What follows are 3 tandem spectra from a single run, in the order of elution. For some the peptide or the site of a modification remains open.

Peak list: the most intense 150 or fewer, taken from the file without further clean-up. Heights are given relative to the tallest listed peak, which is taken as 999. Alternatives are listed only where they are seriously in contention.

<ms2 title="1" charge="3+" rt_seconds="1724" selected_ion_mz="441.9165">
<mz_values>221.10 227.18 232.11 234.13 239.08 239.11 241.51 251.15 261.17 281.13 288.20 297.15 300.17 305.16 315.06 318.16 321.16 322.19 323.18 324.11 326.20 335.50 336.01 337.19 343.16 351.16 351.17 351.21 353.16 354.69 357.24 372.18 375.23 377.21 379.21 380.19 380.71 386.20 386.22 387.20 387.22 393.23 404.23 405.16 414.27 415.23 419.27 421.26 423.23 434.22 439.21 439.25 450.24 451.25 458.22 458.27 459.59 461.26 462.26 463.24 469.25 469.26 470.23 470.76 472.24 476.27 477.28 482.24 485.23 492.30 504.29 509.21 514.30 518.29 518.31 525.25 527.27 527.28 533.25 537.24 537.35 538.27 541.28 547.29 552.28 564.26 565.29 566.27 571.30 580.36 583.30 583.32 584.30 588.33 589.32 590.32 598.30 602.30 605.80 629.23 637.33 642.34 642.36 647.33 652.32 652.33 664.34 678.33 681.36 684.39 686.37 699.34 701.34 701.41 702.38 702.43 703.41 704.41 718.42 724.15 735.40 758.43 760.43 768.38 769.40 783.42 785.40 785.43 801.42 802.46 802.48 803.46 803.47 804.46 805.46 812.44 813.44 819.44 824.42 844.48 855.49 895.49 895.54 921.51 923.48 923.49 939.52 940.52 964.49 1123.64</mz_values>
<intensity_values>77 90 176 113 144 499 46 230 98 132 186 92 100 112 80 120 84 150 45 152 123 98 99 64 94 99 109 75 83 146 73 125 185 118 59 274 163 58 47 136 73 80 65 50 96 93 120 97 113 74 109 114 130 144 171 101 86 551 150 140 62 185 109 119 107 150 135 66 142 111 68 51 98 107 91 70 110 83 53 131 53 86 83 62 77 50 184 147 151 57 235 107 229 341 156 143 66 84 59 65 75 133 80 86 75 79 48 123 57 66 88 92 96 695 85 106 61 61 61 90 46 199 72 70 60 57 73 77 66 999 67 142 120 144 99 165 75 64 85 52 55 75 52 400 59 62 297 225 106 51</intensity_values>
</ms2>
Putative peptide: TVAIHTLWNIR (55%) / anything else (45%)
Precursor neutral mass: 1322.728 Da
Marked peaks: 288.20 is y2; 588.33 is y4; 701.41 is y5; 351.21 is y5++; 802.46 is y6; 939.52 is y7; 1123.64 is y9; 571.30 is y4-NH3; 684.39 is y5-NH3; 785.43 is y6-NH3; 921.51 is y7-H2O; 461.26 is y7-H2O++; 518.29 is y8-NH3++; 504.29 is b5-H2O; 718.42 is b7-H2O; 421.26 is VAIH internal; 538.27 is HTLW internal; 589.32 is y4 iso1; 803.46 is y6 iso1; 804.46 is y6 iso2; 805.46 is y6 iso3; 940.52 is y7 iso1

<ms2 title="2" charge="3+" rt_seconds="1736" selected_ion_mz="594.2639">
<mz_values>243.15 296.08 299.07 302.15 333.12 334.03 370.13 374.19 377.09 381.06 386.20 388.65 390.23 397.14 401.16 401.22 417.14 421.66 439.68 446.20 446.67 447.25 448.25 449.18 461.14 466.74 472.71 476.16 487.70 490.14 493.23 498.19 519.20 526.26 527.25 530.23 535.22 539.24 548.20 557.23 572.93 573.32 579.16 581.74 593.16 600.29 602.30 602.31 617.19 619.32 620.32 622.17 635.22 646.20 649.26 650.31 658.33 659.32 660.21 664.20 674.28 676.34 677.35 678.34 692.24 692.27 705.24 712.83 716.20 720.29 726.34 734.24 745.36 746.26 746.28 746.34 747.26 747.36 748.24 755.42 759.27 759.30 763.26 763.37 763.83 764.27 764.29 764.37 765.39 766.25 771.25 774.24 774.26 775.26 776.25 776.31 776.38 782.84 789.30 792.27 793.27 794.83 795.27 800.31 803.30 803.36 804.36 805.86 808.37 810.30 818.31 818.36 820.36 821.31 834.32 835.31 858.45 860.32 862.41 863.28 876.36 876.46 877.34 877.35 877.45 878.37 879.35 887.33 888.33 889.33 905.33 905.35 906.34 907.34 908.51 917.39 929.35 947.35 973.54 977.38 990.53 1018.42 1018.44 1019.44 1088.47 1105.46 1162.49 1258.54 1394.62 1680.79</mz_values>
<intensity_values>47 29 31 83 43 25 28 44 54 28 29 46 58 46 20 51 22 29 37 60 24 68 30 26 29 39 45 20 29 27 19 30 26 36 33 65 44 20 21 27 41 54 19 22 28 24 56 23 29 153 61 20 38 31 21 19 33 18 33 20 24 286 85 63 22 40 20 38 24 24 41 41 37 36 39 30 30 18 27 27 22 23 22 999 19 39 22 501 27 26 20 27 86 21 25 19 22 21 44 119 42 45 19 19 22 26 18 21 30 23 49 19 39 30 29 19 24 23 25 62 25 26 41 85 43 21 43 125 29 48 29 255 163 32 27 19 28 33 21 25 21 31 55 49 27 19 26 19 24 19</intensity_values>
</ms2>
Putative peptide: no confident match
Precursor neutral mass: 1779.770 Da

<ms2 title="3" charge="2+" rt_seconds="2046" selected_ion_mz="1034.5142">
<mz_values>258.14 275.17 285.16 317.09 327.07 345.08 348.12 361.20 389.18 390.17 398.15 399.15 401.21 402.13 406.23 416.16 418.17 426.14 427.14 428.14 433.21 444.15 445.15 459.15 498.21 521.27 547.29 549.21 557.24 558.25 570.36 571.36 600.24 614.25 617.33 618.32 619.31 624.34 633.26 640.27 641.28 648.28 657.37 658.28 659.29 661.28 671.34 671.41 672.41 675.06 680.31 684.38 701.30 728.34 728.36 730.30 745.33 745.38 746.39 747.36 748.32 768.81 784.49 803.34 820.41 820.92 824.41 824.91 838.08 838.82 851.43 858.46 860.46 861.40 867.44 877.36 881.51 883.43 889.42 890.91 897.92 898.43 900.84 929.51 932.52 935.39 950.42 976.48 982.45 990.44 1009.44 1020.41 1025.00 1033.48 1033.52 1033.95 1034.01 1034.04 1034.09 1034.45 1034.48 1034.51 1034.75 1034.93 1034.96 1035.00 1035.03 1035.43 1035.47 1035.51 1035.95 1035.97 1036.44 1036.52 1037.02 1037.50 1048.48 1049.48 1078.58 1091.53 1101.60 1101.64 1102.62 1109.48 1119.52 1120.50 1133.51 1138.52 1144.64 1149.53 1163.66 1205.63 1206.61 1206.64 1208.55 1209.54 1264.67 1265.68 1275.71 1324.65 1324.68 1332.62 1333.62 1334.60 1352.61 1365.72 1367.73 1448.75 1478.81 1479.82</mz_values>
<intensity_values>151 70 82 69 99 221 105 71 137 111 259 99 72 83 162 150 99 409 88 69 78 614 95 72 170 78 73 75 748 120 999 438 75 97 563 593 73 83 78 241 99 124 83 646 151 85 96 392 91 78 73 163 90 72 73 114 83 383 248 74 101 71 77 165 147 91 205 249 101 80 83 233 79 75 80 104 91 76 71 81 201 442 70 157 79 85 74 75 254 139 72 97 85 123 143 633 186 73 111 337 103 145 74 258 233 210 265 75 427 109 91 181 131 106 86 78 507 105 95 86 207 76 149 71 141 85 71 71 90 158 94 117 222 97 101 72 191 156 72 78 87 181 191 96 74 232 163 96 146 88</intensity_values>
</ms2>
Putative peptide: none found
Precursor neutral mass: 2067.014 Da
Some peaks fit a peptide that may have been co-isolated: VTTMDAELEFAIQPNTTGK (2+), giving 433.21 is b4; 617.33 is y6; 745.38 is y7; 748.32 is b7; 858.46 is y8; 861.40 is b8; 990.44 is b9; 1208.55 is b11

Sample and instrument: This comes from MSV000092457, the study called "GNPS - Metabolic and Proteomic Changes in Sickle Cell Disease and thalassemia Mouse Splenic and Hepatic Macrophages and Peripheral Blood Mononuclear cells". Sample species: Mus musculus. Sample details: material: spleen macrophages; health: beta-thalassemia; genotype: Hbbth3/+ (heterozygous beta1/beta2 globin deletion). The proteins had been digested by trypsin. Which instrument? timsTOF Pro 2.